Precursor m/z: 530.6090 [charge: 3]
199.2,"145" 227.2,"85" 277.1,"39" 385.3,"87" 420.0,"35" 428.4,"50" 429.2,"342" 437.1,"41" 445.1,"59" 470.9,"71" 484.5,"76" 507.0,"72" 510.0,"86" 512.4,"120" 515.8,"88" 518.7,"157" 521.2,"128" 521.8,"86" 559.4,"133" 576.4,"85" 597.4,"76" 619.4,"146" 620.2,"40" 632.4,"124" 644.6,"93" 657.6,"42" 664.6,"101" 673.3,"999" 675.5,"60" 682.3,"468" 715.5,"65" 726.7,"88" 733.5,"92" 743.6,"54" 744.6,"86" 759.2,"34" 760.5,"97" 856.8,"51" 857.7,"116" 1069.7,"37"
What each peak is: 559.4 [y(4)] | 673.3 [y(5) +N] | 760.5 [y(6) +S] | 857.7 [y(7) +P] | 429.2 [y(7)^2] | 682.3 [y(11)^2] | 227.2 [b(2) +LI] | 632.4 [b(5) +YIE] | 733.5 [b(6) +T] | 470.9 [y(8)-18^2] | 715.5 [b(6)-18] | 199.2 [a(2)]
Peptide: LIYIETPSNPC(cam)FK(+8)
Assignment confidence: 99%
Theoretical neutral mass: 1588.8051 Da; Cleavages seen: 6 of 12; From protein: cysteine-S-conjugate beta-lyase (NWMN_0350, A0A0H3K6W7); Residues: 138-150; Order not fixed by the main ion series: Y3-E5, P10-K13

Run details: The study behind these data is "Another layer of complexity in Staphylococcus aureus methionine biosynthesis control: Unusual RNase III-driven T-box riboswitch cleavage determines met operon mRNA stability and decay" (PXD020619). The sample is from Staphylococcus aureus subsp. aureus str. Newman. The sample: strain: Newman; material: cells; medium: chemically defined medium without methionine; treatment: methionine addition after methionine deprivation; dose: 10 mM methionine. Protease: trypsin. Fragment m/z values are accurate only to about 0.5.